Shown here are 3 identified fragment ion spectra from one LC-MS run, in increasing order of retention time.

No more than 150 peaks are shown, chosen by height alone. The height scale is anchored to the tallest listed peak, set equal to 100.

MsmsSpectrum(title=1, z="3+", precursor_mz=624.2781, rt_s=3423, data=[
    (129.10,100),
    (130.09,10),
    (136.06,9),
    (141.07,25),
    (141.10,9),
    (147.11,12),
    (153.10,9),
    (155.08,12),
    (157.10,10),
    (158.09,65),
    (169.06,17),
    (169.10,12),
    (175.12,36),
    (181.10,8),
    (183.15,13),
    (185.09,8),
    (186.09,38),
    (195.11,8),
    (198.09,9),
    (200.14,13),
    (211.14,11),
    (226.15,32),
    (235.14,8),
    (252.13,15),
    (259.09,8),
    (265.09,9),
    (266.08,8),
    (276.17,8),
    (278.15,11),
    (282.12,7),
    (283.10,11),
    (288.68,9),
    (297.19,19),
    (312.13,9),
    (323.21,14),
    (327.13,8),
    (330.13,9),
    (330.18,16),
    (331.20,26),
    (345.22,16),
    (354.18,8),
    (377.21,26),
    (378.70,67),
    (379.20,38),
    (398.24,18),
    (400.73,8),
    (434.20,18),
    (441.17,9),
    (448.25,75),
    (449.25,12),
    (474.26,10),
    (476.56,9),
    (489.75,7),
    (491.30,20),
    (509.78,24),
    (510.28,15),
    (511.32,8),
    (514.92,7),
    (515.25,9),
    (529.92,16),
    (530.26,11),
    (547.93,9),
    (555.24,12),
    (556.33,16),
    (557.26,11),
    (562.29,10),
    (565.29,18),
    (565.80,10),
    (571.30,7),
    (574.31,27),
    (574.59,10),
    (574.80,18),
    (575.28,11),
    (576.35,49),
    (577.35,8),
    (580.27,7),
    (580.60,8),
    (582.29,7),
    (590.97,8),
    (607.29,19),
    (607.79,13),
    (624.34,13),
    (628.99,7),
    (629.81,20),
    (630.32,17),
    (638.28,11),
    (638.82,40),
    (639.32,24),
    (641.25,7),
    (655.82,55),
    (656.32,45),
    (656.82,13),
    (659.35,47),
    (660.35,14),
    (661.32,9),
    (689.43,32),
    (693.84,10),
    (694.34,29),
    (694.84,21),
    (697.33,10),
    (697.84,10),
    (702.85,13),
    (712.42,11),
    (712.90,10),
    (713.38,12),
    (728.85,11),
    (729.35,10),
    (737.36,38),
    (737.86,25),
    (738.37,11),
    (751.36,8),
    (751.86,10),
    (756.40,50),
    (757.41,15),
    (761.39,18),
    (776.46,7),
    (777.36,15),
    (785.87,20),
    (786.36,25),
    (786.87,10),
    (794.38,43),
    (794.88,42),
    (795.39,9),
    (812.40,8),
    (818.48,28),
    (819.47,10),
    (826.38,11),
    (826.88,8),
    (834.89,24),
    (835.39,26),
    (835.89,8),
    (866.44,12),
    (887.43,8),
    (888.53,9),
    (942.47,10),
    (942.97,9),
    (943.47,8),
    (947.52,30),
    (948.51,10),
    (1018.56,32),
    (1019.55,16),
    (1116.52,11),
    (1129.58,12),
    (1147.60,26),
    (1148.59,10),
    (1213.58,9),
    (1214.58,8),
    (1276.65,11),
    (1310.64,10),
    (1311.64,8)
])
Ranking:
#1 NANS[Phospho]QEEAEELKATTR | 99%
Cleavages seen: 13 of 15
Residues whose order the peaks leave open: N1-A2, N3-S4
Peak labels: 175.12 y1 +R, 276.17 y2 +T, 377.21 y3 +T, 448.25 y4 +A, 576.35 y5 +K, 288.68 y5²⁺, 689.43 y6 +L, 345.22 y6²⁺, 818.48 y7 +E, 947.52 y8 +E, 474.26 y8²⁺, 1018.56 y9 +A, 509.78 y9²⁺, 1147.60 y10 +E, 574.31 y10²⁺, 1276.65 y11 +E, 638.82 y11²⁺, 702.85 y12²⁺ +Q, 186.09 b2 +NA, 400.73 y7-H2O²⁺, 1129.58 y10-H2O, 565.29 y10-H2O²⁺, 629.81 y11-H2O²⁺, 693.84 y12-H2O²⁺, 694.34 y12-NH3²⁺, 737.36 y13-H3PO4²⁺, 794.38 y14-H3PO4²⁺, 169.06 b2-NH3, 282.12 b3-H2O, 283.10 b3-NH3, 158.09 a2, 200.14 int(KA), 259.09 int(EE), 330.13 int(EEA), 510.28 y9²⁺ iso1, 565.80 y10-H2O²⁺ iso1, 574.80 y10²⁺ iso1, 577.35 y5 iso1, 639.32 y11²⁺ iso1, 694.84 y12-NH3²⁺ iso1, 737.86 y13-H3PO4²⁺ iso1, 794.88 y14-H3PO4²⁺ iso1, 819.47 y7 iso1, 948.51 y8 iso1, 1019.55 y9 iso1

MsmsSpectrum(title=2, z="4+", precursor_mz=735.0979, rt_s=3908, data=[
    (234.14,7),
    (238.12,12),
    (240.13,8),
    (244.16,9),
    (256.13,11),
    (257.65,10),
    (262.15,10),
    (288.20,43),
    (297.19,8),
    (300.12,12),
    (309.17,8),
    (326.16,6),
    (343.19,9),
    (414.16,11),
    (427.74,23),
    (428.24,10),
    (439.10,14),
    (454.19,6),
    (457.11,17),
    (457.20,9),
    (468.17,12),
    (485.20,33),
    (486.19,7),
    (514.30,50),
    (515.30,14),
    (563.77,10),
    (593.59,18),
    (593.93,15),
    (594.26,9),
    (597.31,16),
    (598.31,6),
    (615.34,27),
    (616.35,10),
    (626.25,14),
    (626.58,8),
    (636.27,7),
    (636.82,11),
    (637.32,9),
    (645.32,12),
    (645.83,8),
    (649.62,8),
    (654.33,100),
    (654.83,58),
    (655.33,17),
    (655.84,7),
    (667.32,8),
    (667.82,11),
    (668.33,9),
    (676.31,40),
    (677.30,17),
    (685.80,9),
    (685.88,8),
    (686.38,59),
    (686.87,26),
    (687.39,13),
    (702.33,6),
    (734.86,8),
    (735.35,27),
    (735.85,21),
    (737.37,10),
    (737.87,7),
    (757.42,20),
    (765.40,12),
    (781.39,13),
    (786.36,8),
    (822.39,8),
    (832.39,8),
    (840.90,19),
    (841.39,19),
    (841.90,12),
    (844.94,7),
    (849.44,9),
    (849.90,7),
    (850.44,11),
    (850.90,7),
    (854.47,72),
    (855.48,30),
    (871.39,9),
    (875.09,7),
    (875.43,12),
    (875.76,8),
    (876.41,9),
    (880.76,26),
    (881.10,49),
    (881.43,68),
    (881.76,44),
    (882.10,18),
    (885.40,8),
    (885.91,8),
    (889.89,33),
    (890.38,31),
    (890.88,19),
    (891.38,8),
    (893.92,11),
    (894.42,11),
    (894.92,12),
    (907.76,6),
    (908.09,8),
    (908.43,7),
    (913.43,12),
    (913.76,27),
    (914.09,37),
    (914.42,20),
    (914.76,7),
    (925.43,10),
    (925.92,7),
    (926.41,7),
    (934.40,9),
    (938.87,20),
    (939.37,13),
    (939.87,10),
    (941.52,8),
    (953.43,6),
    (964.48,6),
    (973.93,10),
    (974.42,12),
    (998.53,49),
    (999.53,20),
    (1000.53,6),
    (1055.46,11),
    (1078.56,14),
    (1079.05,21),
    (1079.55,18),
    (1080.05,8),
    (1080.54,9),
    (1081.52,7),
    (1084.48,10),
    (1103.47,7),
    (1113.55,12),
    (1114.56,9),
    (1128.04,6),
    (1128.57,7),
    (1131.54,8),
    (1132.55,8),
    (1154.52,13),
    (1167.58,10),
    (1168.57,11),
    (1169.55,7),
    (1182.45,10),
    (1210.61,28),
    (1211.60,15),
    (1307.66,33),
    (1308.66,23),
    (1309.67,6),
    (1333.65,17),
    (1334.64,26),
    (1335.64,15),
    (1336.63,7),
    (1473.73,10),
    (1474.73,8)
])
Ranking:
#1 AQPSDNAPAKGNKSPS[Phospho]PPDGSPAATPEIR | 85%
#2 AQPSDNAPAKGNKS[Phospho]PSPPDGSPAATPEIR | 15%
The doubt is over which residue is modified.
Cleavages seen: 13 of 28
Residues whose order the peaks leave open: A1-Q2, P3-N12, K13-S14, P15-S16, G20-S21, P26-E27, I28-R29
Peak labels under the best match: 288.20 y2 +IR, 514.30 y4 +PE, 257.65 y4²⁺, 615.34 y5 +T, 686.38 y6 +A, 757.42 y7 +A, 854.47 y8 +P, 427.74 y8²⁺, 998.53 y10 +GS, 1113.55 y11 +D, 1210.61 y12 +P, 1307.66 y13 +P, 654.33 y13²⁺, 786.36 y15²⁺ +PS[Phospho], 893.92 y17²⁺ +KS, 913.43 y27³⁺, 645.32 y13-H2O²⁺, 1473.73 y15-H3PO4, 737.37 y15-H3PO4²⁺, 885.40 y17-NH3²⁺, 1078.56 y22-H3PO4²⁺, 238.12 int(SPA-H2O), 240.13 int(APA), 256.13 int(SPA), 297.19 int(PAK), 300.12 int(PSD), 414.16 int(PSDN), 454.19 int(PPDGS), 485.20 int(PSDNA), 428.24 y8²⁺ iso1, 515.30 y4 iso1, 616.35 y5 iso1, 645.83 y13-H2O²⁺ iso1, 654.83 y13²⁺ iso1, 655.33 y13²⁺ iso2, 655.84 y13²⁺ iso3, 687.39 y6 iso1, 737.87 y15-H3PO4²⁺ iso1, 855.48 y8 iso1, 885.91 y17-NH3²⁺ iso1, 913.76 y27³⁺ iso1, 914.09 y27³⁺ iso2, 914.42 y27³⁺ iso3, 999.53 y10 iso1, 1000.53 y10 iso2, 1079.05 y22-H3PO4²⁺ iso1, 1079.55 y22-H3PO4²⁺ iso2, 1080.05 y22-H3PO4²⁺ iso3, 1114.56 y11 iso1, 1211.60 y12 iso1, 1308.66 y13 iso1, 1309.67 y13 iso2, 1474.73 y15-H3PO4 iso1

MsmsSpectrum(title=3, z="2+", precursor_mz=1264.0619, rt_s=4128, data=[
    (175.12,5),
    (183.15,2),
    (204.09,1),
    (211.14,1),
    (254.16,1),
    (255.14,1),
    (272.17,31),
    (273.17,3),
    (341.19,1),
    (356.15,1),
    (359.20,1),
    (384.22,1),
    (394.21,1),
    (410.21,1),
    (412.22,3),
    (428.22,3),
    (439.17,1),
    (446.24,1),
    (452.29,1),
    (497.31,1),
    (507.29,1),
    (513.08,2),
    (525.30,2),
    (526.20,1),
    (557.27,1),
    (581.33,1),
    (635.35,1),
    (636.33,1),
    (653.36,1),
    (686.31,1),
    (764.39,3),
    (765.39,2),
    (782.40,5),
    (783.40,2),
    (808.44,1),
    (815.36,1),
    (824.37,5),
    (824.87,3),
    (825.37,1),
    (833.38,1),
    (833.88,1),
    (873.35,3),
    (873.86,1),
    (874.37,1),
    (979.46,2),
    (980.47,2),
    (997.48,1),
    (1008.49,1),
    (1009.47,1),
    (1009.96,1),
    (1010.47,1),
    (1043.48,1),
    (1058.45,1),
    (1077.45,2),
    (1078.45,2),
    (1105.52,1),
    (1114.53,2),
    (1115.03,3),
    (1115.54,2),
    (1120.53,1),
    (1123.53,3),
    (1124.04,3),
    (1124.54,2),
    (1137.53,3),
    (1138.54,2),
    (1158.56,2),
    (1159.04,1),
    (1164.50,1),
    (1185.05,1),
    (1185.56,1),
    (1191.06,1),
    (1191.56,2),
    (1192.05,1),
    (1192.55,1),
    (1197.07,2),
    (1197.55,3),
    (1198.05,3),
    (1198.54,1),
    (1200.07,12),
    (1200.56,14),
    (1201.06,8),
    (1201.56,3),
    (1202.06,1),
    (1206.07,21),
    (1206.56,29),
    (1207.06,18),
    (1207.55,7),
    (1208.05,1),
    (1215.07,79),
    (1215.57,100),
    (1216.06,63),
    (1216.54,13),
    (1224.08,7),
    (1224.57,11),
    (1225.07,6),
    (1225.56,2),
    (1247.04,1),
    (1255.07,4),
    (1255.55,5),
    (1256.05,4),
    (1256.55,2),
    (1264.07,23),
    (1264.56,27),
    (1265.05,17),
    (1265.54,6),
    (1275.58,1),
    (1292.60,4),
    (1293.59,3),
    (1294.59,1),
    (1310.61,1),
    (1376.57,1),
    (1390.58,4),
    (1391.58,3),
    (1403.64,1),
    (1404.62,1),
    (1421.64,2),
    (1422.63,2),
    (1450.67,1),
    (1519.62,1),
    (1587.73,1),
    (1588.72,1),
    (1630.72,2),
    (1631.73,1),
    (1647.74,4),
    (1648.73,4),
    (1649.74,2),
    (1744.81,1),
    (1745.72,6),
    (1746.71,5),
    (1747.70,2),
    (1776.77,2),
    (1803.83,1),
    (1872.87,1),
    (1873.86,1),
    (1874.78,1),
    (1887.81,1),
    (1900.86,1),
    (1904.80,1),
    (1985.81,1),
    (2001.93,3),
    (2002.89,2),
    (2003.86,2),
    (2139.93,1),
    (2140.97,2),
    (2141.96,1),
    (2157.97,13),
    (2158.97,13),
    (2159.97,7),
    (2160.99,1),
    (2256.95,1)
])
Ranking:
#1 GGSPIIQEPEEPSEHREESS[Phospho]PR | 98%
Cleavages seen: 13 of 21
Residues whose order the peaks leave open: G1-I5, P9-E10, P12-E14, R16-E17
Peak labels: 175.12 y1 +R, 272.17 y2 +P, 439.17 y3 +S[Phospho], 526.20 y4 +S, 1077.45 y8, 1390.58 y11 +PSE, 1519.62 y12 +E, 1745.72 y14 +PE, 873.35 y14²⁺, 1058.45 y17²⁺ +IQE, 412.22 b5, 525.30 b6 +I, 653.36 b7 +Q, 782.40 b8 +E, 1008.49 b10 +PE, 1137.53 b11 +E, 1450.67 b14 +PSE, 1587.73 b15 +H, 1872.87 b17 +RE, 2001.93 b18 +E, 254.16 y2-H2O, 255.14 y2-NH3, 341.19 y3-H3PO4, 428.22 y4-H3PO4, 557.27 y5-H3PO4, 686.31 y6-H3PO4, 979.46 y8-H3PO4, 1292.60 y11-H3PO4, 1421.64 y12-H3PO4, 1647.74 y14-H3PO4, 824.37 y14-H3PO4²⁺, 1776.77 y15-H3PO4, 1985.81 y16-NH3, 1009.47 y17-H3PO4²⁺, 1114.53 y19-H3PO4²⁺, 394.21 b5-H2O, 507.29 b6-H2O, 635.35 b7-H2O, 636.33 b7-NH3, 764.39 b8-H2O, 765.39 b8-NH3, 1120.53 b11-NH3, 2157.97 b20-H3PO4, 384.22 a5, 497.31 a6, 1215.07 p-H3PO4²⁺, 1255.07 p-H2O²⁺, 1264.07 p²⁺, 183.15 int(PI-CO), 211.14 int(PI), 356.15 int(EPE), 452.29 int(PIIQ), 581.33 int(PIIQE), 273.17 y2 iso1, 783.40 b8 iso1, 824.87 y14-H3PO4²⁺ iso1, 825.37 y14-H3PO4²⁺ iso2, 980.47 y8-H3PO4 iso1, 1078.45 y8 iso1, 1115.03 y19-H3PO4²⁺ iso1, 1138.54 b11 iso1, 1215.57 p-H3PO4²⁺ iso1, 1216.06 p-H3PO4²⁺ iso2, 1264.56 p²⁺ iso1, 1265.05 p²⁺ iso2, 1293.59 y11-H3PO4 iso1, 1294.59 y11-H3PO4 iso2, 1391.58 y11 iso1, 1588.72 b15 iso1, 1648.73 y14-H3PO4 iso1, 1649.74 y14-H3PO4 iso2, 1746.71 y14 iso1, 1747.70 y14 iso2, 1873.86 b17 iso1, 2158.97 b20-H3PO4 iso1, 2159.97 b20-H3PO4 iso2

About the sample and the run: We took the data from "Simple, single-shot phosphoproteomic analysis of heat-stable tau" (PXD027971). The study's record names Macaca mulatta and Rattus norvegicus. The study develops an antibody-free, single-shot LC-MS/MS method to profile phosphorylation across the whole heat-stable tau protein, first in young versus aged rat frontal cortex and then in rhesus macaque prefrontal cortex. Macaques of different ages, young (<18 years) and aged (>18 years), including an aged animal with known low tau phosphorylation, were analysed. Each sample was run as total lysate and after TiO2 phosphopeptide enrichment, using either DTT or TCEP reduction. Sample details: material: dorsolateral prefrontal cortex; time: 25.3 years of age; age group: aged; extract: heat-stable fraction, TiO2 phosphopeptide enrichment. Proteins were digested with trypsin. These spectra were measured on Q Exactive.